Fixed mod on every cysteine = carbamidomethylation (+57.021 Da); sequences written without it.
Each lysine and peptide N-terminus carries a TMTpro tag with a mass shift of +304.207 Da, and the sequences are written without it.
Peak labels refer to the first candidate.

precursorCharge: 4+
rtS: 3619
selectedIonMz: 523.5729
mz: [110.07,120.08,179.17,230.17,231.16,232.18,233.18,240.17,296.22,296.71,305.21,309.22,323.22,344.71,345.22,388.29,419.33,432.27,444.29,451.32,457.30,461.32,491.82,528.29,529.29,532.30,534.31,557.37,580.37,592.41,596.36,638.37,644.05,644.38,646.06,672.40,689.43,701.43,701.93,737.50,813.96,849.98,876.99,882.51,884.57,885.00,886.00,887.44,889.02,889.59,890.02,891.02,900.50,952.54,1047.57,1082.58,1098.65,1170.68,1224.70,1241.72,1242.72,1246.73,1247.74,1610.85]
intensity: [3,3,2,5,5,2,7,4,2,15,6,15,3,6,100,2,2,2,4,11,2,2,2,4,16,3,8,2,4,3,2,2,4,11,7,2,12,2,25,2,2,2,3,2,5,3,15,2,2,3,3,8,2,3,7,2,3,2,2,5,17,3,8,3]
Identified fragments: none
ID: unknown

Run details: The biological source of the sample is Homo sapiens. The sample was digested using trypsin. Fragmentation: HCD; instrument: Orbitrap Exploris 480.